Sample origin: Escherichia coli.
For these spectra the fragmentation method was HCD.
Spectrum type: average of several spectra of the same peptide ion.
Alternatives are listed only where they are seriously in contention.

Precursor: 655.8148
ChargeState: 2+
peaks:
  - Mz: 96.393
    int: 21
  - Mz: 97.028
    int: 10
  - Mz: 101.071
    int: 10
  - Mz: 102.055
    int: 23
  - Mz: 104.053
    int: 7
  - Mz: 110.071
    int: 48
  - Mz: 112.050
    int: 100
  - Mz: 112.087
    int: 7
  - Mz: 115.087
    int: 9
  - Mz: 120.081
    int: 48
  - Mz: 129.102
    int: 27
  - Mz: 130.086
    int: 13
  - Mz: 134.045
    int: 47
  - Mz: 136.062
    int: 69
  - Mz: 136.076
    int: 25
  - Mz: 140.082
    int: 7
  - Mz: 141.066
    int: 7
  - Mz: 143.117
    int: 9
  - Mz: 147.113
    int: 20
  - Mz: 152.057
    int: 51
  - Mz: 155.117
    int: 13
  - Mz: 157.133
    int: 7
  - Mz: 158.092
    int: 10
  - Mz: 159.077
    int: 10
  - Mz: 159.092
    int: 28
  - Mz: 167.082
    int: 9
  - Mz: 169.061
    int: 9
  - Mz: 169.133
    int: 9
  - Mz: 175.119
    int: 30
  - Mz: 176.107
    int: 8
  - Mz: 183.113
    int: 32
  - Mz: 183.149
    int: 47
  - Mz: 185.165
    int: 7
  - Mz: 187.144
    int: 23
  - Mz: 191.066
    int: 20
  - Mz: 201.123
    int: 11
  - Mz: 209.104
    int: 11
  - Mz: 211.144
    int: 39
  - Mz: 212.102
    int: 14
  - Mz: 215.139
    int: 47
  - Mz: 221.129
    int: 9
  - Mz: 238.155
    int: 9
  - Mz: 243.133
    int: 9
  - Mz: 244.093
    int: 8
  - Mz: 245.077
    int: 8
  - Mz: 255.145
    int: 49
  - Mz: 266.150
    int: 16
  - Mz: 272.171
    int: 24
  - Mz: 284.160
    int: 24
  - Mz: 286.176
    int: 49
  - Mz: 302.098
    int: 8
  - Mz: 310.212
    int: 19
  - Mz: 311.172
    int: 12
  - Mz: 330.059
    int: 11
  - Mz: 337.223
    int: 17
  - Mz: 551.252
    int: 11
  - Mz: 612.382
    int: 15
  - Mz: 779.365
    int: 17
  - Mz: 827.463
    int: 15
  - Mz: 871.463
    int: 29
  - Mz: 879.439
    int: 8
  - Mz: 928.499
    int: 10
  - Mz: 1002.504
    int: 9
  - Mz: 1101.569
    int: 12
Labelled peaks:
102.055: imm(E)
110.071: imm(H)
134.045: y1
143.117: a2
191.066: y2
272.171: a3
302.098: y3-18
551.252: b5
779.365: b7
ID: LGEHNIDVLEGN[Deamidated]
Match probability: 90%
Close rivals: -
Mods: deamidation on N12; Formula: C55H87N15O22; Theoretical neutral mass: 1309.6150 Da; Order not fixed by the main ion series: L1-N5, I6-D7, V8-E10